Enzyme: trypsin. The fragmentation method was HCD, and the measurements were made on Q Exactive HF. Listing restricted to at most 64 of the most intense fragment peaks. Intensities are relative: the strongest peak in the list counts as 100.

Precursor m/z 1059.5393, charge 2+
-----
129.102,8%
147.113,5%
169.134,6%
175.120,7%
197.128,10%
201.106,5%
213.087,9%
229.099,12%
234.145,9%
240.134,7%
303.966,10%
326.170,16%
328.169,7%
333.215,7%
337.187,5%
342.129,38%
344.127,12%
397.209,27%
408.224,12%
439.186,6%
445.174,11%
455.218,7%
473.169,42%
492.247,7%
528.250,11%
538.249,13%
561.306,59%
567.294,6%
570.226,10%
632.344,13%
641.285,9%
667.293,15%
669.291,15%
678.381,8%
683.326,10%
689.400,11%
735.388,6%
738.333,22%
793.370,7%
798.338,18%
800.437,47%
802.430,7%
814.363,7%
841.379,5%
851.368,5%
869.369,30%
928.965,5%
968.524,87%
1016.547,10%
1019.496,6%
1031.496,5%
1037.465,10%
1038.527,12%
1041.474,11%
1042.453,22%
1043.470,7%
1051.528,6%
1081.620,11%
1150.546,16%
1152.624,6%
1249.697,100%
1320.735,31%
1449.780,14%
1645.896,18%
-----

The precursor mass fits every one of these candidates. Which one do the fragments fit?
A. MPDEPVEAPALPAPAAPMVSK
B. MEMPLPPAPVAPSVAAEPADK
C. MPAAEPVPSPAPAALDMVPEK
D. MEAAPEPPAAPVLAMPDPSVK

A, that is, MPDEPVEAPALPAPAAPMVSK.

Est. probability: 0.99
Explained peaks: 147.113 [y1] | 234.145 [y2] | 333.215 [y3] | 561.306 [y5] | 632.344 [y6] | 800.437 [y8] | 968.524 [y10] | 1081.620 [y11] | 1249.697 [y13] | 1320.735 [y14] | 1449.780 [y15] | 1645.896 [y17] | 229.099 [b2] | 344.127 [b3] | 473.169 [b4] | 570.226 [b5] | 669.291 [b6] | 798.338 [b7] | 869.369 [b8] | 1037.465 [b10] | 1150.546 [b11] | 129.102 [y1-H2O] | 851.368 [b8-H2O] | 201.106 [a2] | 445.174 [a4] | 841.379 [a8] | 169.134 [internal PV-CO] | 197.128 [internal PV] | 213.087 [internal PD] | 240.134 [internal APA] | 326.170 [internal EPV] | 328.169 [internal PMV] | 337.187 [internal PAPA] | 342.129 [internal PDE] | 397.209 [internal PVEA] | 408.224 [internal PAPAA] | 439.186 [internal PDEP] | 538.249 [internal PDEPV] | 567.294 [internal PAAPMV] | 667.293 [internal PDEPVE]